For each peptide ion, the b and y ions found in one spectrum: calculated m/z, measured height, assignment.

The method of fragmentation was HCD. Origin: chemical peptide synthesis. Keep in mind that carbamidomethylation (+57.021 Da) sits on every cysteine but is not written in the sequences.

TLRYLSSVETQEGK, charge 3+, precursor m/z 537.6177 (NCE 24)
691.326 1.000 y6
562.283 0.490 y5
821.452 0.464 b7
920.520 0.194 b8
734.420 0.163 b6
647.388 0.148 b5
790.394 0.145 y7
877.426 0.105 y8
204.134 0.098 y2
395.701 0.087 y7²⁺
698.857 0.068 y12²⁺
461.235 0.067 y4
411.229 0.065 b7²⁺
964.458 0.064 y9
333.177 0.058 y3
460.764 0.052 b8²⁺
525.285 0.048 b9²⁺
367.713 0.046 b6²⁺
1049.563 0.041 b9
215.139 0.034 b2
324.197 0.034 b5²⁺
346.167 0.031 y6²⁺
704.359 0.027 b12²⁺
281.645 0.017 y5²⁺
371.240 0.016 b3
575.809 0.016 b10²⁺
147.113 0.014 y1
534.303 0.012 b4
482.733 0.012 y9²⁺

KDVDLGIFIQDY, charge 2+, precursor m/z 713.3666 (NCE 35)
182.081 1.000 y1
741.414 0.752 b7
297.108 0.671 y2
888.483 0.632 b8
425.167 0.315 y3
571.309 0.233 b5
628.330 0.227 b6
1001.567 0.214 b9
458.225 0.206 b4
343.198 0.160 b3
244.129 0.147 b2
1129.625 0.063 b10
1244.652 0.041 b11
685.319 0.037 y5
538.251 0.035 y4
444.745 0.027 b8²⁺
622.830 0.013 b11²⁺

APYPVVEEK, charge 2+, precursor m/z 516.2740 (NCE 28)
700.388 1.000 y6
480.755 0.473 y8²⁺
169.097 0.381 b2
863.451 0.335 y7
432.229 0.261 y7²⁺
332.160 0.190 b3
350.697 0.152 y6²⁺
276.155 0.076 y2
603.335 0.060 y5
504.266 0.060 y4
960.504 0.039 y8
405.198 0.033 y3
147.113 0.026 y1
756.393 0.023 b7
429.213 0.010 b4
627.350 0.010 b6
528.282 0.007 b5
885.435 0.006 b8
302.171 0.002 y5²⁺

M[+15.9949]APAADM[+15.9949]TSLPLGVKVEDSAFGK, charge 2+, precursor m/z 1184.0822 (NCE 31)
1346.731 1.000 y13
1075.046 0.672 y21²⁺
509.272 0.265 y5
1136.595 0.203 y11
351.203 0.178 y3
852.410 0.170 y8
980.505 0.169 y9
1459.816 0.152 y14
458.207 0.148 b5
624.299 0.142 y6
753.341 0.141 y7
1546.848 0.113 y15
219.080 0.110 b2
387.170 0.102 b4
1647.895 0.102 y16
204.134 0.062 y2
897.969 0.057 y17²⁺
316.133 0.055 b3
1794.931 0.050 y17
573.234 0.044 b6
422.240 0.043 y4
1021.433 0.041 b10
991.001 0.037 y19²⁺
147.113 0.030 y1

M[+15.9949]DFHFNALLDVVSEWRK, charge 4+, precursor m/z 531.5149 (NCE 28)
705.368 1.000 y5
566.311 0.877 y9²⁺
509.769 0.485 y8²⁺
622.854 0.283 y10²⁺
804.436 0.270 y6
879.345 0.253 b7
452.256 0.248 y7²⁺
402.722 0.242 y6²⁺
489.293 0.221 y3
353.188 0.206 y5²⁺
658.372 0.192 y11²⁺
610.774 0.185 b10²⁺
618.336 0.163 y4
659.339 0.157 y16³⁺
715.394 0.121 y12²⁺
440.176 0.119 b7²⁺
992.429 0.104 b8
620.997 0.104 y15³⁺
404.658 0.096 b6²⁺
1220.541 0.084 b10
496.718 0.081 b8²⁺
1018.532 0.076 y8
788.928 0.065 y13²⁺
547.197 0.062 b4
571.974 0.056 y14³⁺
903.505 0.046 y7
808.308 0.043 b6
263.070 0.043 b2
553.260 0.043 b9²⁺
377.877 0.040 y9³⁺
1131.616 0.034 y9
147.113 0.033 y1
303.214 0.030 y2
526.288 0.028 y13³⁺
694.265 0.027 b5
245.150 0.025 y3²⁺
415.571 0.021 y10³⁺
410.138 0.012 b3
1105.514 0.009 b9
347.636 0.008 b5²⁺

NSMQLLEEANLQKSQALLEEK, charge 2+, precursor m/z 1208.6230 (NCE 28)
574.265 1.000 b5
518.282 0.708 y4
405.198 0.679 y3
917.494 0.667 y8
461.181 0.565 b4
1045.589 0.554 y9
276.155 0.510 y2
631.366 0.489 y5
1173.647 0.473 y10
702.403 0.463 y6
1016.472 0.400 b9
687.349 0.363 b6
1471.812 0.354 y13
978.536 0.349 y17²⁺
1243.599 0.346 b11
816.392 0.337 b7
893.444 0.335 b16²⁺
1400.774 0.316 y12
1286.731 0.295 y11
333.123 0.285 b3
1042.565 0.274 y18²⁺
1600.854 0.260 y14
945.435 0.251 b8
921.994 0.230 y16²⁺
1151.602 0.209 y20²⁺
830.462 0.116 y7
949.986 0.107 b17²⁺
1108.086 0.094 y19²⁺
202.082 0.090 b2
1371.657 0.084 b12
1130.515 0.080 b10
1842.981 0.075 y16